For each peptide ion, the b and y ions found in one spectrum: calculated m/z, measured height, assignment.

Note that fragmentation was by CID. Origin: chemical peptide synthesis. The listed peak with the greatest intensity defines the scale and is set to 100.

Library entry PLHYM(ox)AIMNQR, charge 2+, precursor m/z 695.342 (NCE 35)
211.144=1 b2
303.178=2 y2
331.176=1 y5(2+)
348.203=9 b3
365.173=1 b6(2+)
417.220=10 y3
440.212=1 y7(2+)
487.235=1 b8(2+)
511.266=10 b4
521.744=1 y8(2+)
544.257=2 b9(2+)
548.261=22 y4
590.273=100 y9(2+)
608.286=3 b10(2+)
646.816=8 y10(2+)
658.302=6 b5
661.345=18 y5
729.339=5 b6
732.382=13 y6
842.423=9 b7
879.418=17 y7
973.463=7 b8
1042.481=30 y8
1087.506=3 b9
1179.540=5 y9
1215.565=4 b10
1292.624=1 y10

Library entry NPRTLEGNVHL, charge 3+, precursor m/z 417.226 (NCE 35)
132.102=4 y1
212.103=3 b2
235.130=4 b4(2+)
241.640=3 y4(2+)
269.161=42 y2
270.150=23 y5(2+)
291.672=33 b5(2+)
334.672=18 y6(2+)
356.193=70 b6(2+)
368.204=15 b3
368.229=15 y3
384.704=13 b7(2+)
391.214=7 y7(2+)
441.725=4 b8(2+)
441.738=4 y8(2+)
469.252=16 b4
482.272=13 y4
491.259=2 b9(2+)
519.788=24 y9(2+)
539.294=100 y5
559.789=21 b10(2+)
568.315=58 y10(2+)
582.336=19 b5
668.336=61 y6
711.378=4 b6
768.400=1 b7
781.420=1 y7
882.443=1 b8
882.468=1 y8

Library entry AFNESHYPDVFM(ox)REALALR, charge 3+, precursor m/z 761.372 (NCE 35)
219.113=1 b2
272.184=2 y5(2+)
288.203=3 y2
333.156=5 b3
359.240=3 y3
425.180=4 b7(2+)
462.198=6 b4
472.324=3 y4
488.274=7 y8(2+)
531.220=5 b9(2+)
543.361=10 y5
549.230=10 b5
561.808=6 y9(2+)
580.754=8 b10(2+)
611.342=89 y10(2+)
654.288=14 b11(2+)
668.856=29 y11(2+)
672.404=22 y6
686.289=25 b6
717.382=100 y12(2+)
727.806=36 b12(2+)
798.914=61 y13(2+)
828.505=9 y7
849.353=38 b7
867.443=58 y14(2+)
870.378=16 b14(2+)
910.959=69 y15(2+)
946.405=13 b8
962.438=13 b16(2+)
975.481=24 y16(2+)
975.540=24 y8
997.957=10 b17(2+)
1032.502=24 y17(2+)
1054.499=16 b18(2+)
1061.432=35 b9
1106.036=3 y18(2+)
1122.609=2 y9
1160.501=2 b10
1221.677=5 y10
1307.569=4 b11
1336.704=2 y11
1433.757=1 y12
1596.820=1 y13
1610.706=1 b13

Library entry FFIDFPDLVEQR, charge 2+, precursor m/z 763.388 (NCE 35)
295.144=19 b2
303.178=6 y2
380.203=1 y6(2+)
408.228=6 b3
428.730=2 y7(2+)
432.220=18 y3
523.255=18 b4
531.289=11 y4
559.777=1 y9(2+)
644.373=8 y5
670.324=39 b5
689.854=2 y11(2+)
759.400=1 y6
767.376=1 b6
856.452=100 y7
882.403=2 b7
995.487=6 b8
1003.521=39 y8
1094.556=15 b9
1118.548=50 y9
1223.598=3 b10
1231.632=27 y10
1351.657=2 b11
1378.700=1 y11

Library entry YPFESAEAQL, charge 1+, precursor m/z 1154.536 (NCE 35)
408.192=1 b3
460.240=2 y4
531.277=1 y5
537.234=14 b4
618.309=2 y6
624.266=7 b5
695.304=17 b6
747.352=3 y7
824.346=44 b7
894.420=6 y8
895.383=57 b8
991.473=4 y9
1023.442=100 b9

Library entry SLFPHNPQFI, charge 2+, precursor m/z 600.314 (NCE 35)
201.123=8 b2
279.170=24 y2
348.192=12 b3
378.195=1 y6(2+)
397.203=1 b7(2+)
407.229=1 y3
426.722=5 y7(2+)
445.245=1 b4
461.233=13 b8(2+)
500.256=80 y8(2+)
504.282=15 y4
534.767=100 b9(2+)
582.303=51 b5
618.325=3 y5
696.346=14 b6
755.383=3 y6
793.399=2 b7
852.436=47 y7
921.458=45 b8
999.505=18 y8
1068.526=6 b9

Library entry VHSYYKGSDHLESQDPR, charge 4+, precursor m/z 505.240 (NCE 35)
175.119=4 y1
194.103=1 y3(2+)
237.135=5 b2
244.119=1 b4(2+)
258.132=1 y4(2+)
260.134=1 b6(3+)
272.172=100 y2
301.648=1 y5(2+)
324.167=1 b3
325.650=1 b5(2+)
327.830=1 y8(3+)
346.494=1 b9(3+)
366.170=1 y6(2+)
366.172=1 y9(3+)
387.199=1 y3
389.698=1 b6(2+)
392.181=1 b10(3+)
395.183=1 y10(3+)
414.190=1 y11(3+)
422.712=1 y7(2+)
429.875=1 b11(3+)
456.888=1 y12(3+)
472.890=4 b12(3+)
487.230=2 b4
491.241=1 y8(2+)
501.900=1 b13(3+)
511.243=1 y13(3+)
515.257=1 y4
519.238=1 b9(2+)
544.586=2 b14(3+)
548.755=1 y9(2+)
587.767=5 b10(2+)
592.271=1 y10(2+)
594.608=3 y15(3+)
602.289=1 y5
620.781=2 y11(2+)
640.294=1 y16(3+)
644.309=1 b11(2+)
650.293=1 b5
684.829=1 y12(2+)
708.831=6 b12(2+)
731.332=1 y6
752.347=1 b13(2+)
766.360=1 y13(2+)
778.388=1 b6
816.376=1 b14(2+)
844.416=1 y7
847.892=1 y14(2+)
891.408=1 y15(2+)
922.416=1 b16(2+)
922.442=1 b8
981.475=1 y8

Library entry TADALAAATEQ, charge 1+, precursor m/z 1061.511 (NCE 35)
359.156=1 b4
377.167=1 y3
448.204=3 y4
472.240=1 b5
519.241=13 y5
543.277=7 b6
590.278=13 y6
614.314=31 b7
685.352=64 b8
703.362=6 y7
774.399=4 y8
786.399=50 b9
889.426=5 y9
915.442=100 b10
960.463=1 y10

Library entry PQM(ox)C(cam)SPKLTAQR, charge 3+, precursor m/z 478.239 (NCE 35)
152.092=1 y2(2+)
175.119=9 y1
226.119=37 b2
238.135=1 y4(2+)
294.677=5 y5(2+)
303.178=3 y2
358.724=3 y6(2+)
373.154=8 b3
374.215=18 y3
407.251=16 y7(2+)
423.186=4 b7(2+)
475.262=3 y4
530.782=13 y9(2+)
533.185=6 b4
588.346=54 y5
604.300=100 y10(2+)
620.217=21 b5
629.800=4 b11(2+)
668.329=49 y11(2+)
716.441=6 y6
717.269=7 b6
813.494=6 y7
845.364=6 b7
900.526=1 y8
958.448=1 b8
1059.496=1 b9
1060.557=1 y9
1130.533=1 b10

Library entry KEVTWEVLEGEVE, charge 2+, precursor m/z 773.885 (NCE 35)
247.129=13 y2
258.145=3 b2
357.213=8 b3
376.171=1 y3
387.195=1 b6(2+)
433.193=8 y4
458.261=8 b4
493.271=1 b8(2+)
562.235=19 y5
586.303=7 b10(2+)
644.340=46 b5
650.825=78 b11(2+)
675.320=40 y6
700.359=100 b12(2+)